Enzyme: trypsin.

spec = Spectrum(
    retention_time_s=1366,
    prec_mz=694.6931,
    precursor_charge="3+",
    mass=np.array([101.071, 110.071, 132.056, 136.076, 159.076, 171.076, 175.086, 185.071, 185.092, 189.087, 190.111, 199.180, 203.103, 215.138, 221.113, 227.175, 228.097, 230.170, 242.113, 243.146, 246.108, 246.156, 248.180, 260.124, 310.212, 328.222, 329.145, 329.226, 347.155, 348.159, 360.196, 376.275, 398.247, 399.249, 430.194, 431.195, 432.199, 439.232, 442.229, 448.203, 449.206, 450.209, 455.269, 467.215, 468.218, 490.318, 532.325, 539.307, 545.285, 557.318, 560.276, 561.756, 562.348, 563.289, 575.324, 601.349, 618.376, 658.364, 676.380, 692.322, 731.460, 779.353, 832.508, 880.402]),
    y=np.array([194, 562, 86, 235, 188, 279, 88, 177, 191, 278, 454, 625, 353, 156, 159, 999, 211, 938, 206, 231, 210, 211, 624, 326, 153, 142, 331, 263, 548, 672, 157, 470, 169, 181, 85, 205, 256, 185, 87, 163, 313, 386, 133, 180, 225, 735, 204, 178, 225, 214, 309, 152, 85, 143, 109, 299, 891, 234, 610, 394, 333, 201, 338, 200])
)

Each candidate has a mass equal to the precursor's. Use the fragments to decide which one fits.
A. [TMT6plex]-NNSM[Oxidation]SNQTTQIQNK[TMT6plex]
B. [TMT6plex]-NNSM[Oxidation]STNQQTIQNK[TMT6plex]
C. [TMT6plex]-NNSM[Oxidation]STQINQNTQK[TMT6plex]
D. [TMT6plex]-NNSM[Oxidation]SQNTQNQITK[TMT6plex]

Candidate B, [TMT6plex]-NNSM[Oxidation]STNQQTIQNK[TMT6plex].

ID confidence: almost certain
Explained peaks: 101.071 -> immonium Q; 230.170 -> whole tag; 376.275 -> y1; 490.318 -> y2; 545.285 -> b3; 601.349 -> y3-NH3; 618.376 -> y3; 692.322 -> b4; 731.460 -> y4; 779.353 -> b5; 832.508 -> y5; 880.402 -> b6